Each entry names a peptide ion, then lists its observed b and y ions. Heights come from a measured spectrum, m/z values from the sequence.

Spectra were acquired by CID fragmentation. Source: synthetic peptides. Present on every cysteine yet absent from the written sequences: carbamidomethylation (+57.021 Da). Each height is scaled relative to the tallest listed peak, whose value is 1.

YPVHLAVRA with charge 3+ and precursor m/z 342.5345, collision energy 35
173.116; 0.001 = y3++,
208.634; 0.002 = y4++,
246.156; 0.012 = y2,
249.129; 0.026 = b4++,
261.123; 0.033 = b2,
265.176; 0.070 = y5++,
305.671; 0.030 = b5++,
333.706; 0.141 = y6++,
345.224; 0.006 = y3,
360.192; 0.005 = b3,
383.240; 0.279 = y7++,
390.724; 0.001 = b7++,
416.262; 0.087 = y4,
431.767; 1.000 = y8++,
497.251; 0.069 = b4,
529.346; 0.039 = y5,
610.335; 0.001 = b5,
666.405; 0.012 = y6,
681.372; 0.001 = b6,
765.473; 0.001 = y7

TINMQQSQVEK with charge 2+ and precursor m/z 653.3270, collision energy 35
215.139; 0.108 = b2,
276.155; 0.193 = y2,
329.182; 0.152 = b3,
375.224; 0.270 = y3,
423.719; 0.033 = y7++,
460.222; 0.115 = b4,
489.240; 0.027 = y8++,
503.282; 0.176 = y4,
546.261; 1.000 = y9++,
588.281; 0.145 = b5,
590.314; 0.463 = y5,
602.803; 0.066 = y10++,
716.340; 0.140 = b6,
718.373; 0.367 = y6,
803.372; 0.069 = b7,
846.432; 0.421 = y7,
931.430; 0.143 = b8,
977.472; 0.271 = y8,
1030.499; 0.293 = b9,
1091.515; 0.731 = y9,
1159.541; 0.189 = b10,
1204.599; 0.002 = y10

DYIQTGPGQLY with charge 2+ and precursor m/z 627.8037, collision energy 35
182.081; 0.103 = y1,
279.098; 0.305 = b2,
295.165; 0.282 = y2,
392.182; 0.461 = b3,
423.224; 0.103 = y3,
480.245; 0.063 = y4,
520.240; 0.513 = b4,
577.298; 0.308 = y5,
621.288; 0.125 = b5,
634.320; 0.539 = y6,
678.309; 0.173 = b6,
735.367; 1.000 = y7,
832.384; 0.054 = b8,
863.426; 0.607 = y8,
960.442; 0.324 = b9,
976.510; 0.037 = y9,
1073.526; 0.433 = b10